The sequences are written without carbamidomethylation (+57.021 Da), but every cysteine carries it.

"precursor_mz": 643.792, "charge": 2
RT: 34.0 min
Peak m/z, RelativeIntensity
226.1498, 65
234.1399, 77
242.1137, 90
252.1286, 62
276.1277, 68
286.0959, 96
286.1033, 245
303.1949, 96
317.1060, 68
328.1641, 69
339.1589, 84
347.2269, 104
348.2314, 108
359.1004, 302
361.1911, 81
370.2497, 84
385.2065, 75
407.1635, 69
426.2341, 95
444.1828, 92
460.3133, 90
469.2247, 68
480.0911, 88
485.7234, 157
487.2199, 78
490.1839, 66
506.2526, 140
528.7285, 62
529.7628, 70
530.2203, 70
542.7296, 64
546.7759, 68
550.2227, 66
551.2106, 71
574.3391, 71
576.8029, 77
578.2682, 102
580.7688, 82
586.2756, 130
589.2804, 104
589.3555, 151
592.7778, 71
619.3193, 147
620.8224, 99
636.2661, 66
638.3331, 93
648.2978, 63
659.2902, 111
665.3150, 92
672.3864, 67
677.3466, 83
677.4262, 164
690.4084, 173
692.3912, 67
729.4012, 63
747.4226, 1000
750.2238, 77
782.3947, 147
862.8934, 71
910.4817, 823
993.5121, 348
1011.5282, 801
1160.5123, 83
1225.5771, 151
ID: DCTYGTEIISK
Probability correct: 99%
Modified residues: only the fixed ones
Chemical formula: C54H87N13O21S
Backbone bonds with an ion: 8 of 10
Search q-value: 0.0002
From protein: Tuftelin-interacting protein 11 (TFIP11, Q9UBB9)
Protein's organism: Homo sapiens
Residues whose order the peaks leave open: I9-K11
Interpreted peaks: 347.2269 (y(3)) | 359.1004 (b(3)-H2O) | 460.3133 (y(4)) | 586.2756 (y(10)^2+) | 589.3555 (y(5)) | 672.3864 (y(6)-H2O) | 690.4084 (y(6)) | 729.4012 (y(7)-H2O) | 747.4226 (y(7)) | 910.4817 (y(8)) | 993.5121 (y(9)-H2O) | 1011.5282 (y(9))

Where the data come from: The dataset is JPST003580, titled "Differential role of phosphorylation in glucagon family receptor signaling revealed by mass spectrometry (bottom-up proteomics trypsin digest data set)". Organism: Homo sapiens. Sample details: strain: FreeStyle 293-F; material: cells; treatment: vehicle (DMSO); time: 10 min. Enzymatic digestion was performed using trypsin.